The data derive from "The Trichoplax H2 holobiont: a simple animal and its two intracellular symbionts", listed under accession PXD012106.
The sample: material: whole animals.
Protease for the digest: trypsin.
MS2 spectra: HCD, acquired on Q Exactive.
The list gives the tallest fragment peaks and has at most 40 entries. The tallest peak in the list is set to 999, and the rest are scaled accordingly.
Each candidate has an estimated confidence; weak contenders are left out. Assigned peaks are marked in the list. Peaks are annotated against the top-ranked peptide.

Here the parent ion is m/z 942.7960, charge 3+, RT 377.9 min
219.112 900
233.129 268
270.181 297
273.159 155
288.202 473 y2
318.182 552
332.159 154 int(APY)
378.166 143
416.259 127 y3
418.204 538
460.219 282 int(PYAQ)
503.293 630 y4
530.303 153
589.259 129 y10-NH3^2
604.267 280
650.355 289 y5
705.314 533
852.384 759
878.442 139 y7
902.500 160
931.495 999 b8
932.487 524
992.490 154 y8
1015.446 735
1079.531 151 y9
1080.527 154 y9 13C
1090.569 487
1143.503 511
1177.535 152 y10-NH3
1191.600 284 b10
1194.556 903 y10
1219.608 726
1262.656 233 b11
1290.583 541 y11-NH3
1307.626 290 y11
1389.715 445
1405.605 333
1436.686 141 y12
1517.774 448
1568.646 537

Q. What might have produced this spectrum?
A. {"KFVNEELAPYAQEIDSNNNFSQIR": "secure"}
Likely co-fragmented peptide: FAVYDFQYFTADGGER (2+, m/z 943.42): b2 = 219.11 | b3 = 318.18 | y4 = 418.20 | y6 = 604.27 | y7 = 705.31 | y8 = 852.38 | y9 = 1015.45 | y10 = 1143.50 | y12 = 1405.61